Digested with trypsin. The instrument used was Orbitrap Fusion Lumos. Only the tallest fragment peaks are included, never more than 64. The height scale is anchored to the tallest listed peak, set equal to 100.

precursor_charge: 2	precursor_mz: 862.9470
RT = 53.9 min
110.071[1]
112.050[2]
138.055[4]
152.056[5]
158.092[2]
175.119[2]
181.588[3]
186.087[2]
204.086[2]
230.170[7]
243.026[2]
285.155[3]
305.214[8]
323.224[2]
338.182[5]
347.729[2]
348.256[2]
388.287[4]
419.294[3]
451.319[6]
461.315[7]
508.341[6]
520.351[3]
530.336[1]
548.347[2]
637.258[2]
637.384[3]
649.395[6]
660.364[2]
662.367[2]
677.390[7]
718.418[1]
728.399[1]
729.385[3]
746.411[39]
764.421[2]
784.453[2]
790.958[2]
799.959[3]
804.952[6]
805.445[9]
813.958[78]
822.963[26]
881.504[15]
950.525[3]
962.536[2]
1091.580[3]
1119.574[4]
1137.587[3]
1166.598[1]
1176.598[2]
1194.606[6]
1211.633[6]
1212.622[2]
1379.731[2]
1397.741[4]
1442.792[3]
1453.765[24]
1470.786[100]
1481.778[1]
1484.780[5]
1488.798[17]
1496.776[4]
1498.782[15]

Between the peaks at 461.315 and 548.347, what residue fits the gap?
The difference is 87.032, which corresponds to serine (S), residue mass 87.032.

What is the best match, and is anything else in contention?
[TMTpro]-RSES[Phospho]PFEGK[TMTpro] (0.99)

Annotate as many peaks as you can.
- whole tag, 305.214
- y1, 451.319
- b1, 461.315
- y2, 508.341
- a2, 520.351
- b2-H2O, 530.336
- b2, 548.347
- y3, 637.384
- a3, 649.395
- b3-NH3, 660.364
- b3, 677.390
- b4-H3PO4, 746.411
- y4, 784.453
- prec-H3PO4²⁺, 813.958
- y5, 881.504
- y6-H3PO4, 950.525
- b7-H3PO4, 1119.574
- y8-H3PO4, 1166.598
- b8-H3PO4, 1176.598

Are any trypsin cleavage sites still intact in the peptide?
Yes: after R1 (1 in all).

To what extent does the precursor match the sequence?
Theoretical m/z = 862.9468, thus error = +0.2 ppm.

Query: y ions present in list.
y1, y2, y3, y4 and y5.

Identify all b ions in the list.
b1, b2 and b3.